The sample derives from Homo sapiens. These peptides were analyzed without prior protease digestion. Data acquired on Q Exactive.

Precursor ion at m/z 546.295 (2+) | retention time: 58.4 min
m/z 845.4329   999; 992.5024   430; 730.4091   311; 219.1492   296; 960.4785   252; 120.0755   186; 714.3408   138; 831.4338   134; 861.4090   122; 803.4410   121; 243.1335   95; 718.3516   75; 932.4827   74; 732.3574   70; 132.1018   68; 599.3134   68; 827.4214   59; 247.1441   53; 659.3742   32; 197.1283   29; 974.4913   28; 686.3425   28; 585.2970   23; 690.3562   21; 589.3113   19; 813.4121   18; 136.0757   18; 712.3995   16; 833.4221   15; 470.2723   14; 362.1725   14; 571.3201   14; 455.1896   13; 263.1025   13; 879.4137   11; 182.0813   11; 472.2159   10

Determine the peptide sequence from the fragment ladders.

For precursor m/z 546.295 and charge 2+: neutral mass 1090.575 Da.

y series, reading in from the C-terminus, initial value water plus a proton (19.018):
y1 132.1018: +113.0840 = L/I
y? 659.3742: +527.2724 = a stretch of undetermined residues
y? 730.4091: +71.0349 = A
y? 845.4329: +115.0238 = D
y? 992.5024: +147.0695 = F
Beyond the last y ion, up to the whole peptide (MH+): 99.08 = V

b ladder, read from the N-terminal end, beginning with a proton (1.007):
b2 247.1441: +246.1368 = a gap that may be F + V (this step gives no order)
b3 362.1725: +115.0284 = D
b5 589.3113: +227.1388 = a gap that may be A + R, or L/I + N, or Q + V (this step gives no order)
b6 718.3516: +129.0403 = E
b7 831.4338: +113.0822 = L/I
b8 960.4785: +129.0447 = E
Spacing between the final b ion and MH+ minus water: 113.09 = L/I

The complement of y 659.3742 lies 156.10 from b 589.3113: R

This spectrum was matched to VFDARELEL, which has a computed mass of 1090.566 Da. These steps cannot tell L from I.

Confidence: secure
Marked peaks:
  132.1018 y1
  219.1492 a2
  243.1335 y2-H2O
  247.1441 b2
  263.1025 int. FD
  362.1725 b3
  470.2723 int. AREL
  472.2159 int. DARE
  589.3113 b5
  659.3742 y5
  690.3562 a6
  712.3995 y6-H2O
  718.3516 b6
  730.4091 y6
  803.4410 a7
  827.4214 y7-H2O
  831.4338 b7
  845.4329 y7
  932.4827 a8
  960.4785 b8
  974.4913 y8-H2O
  992.5024 y8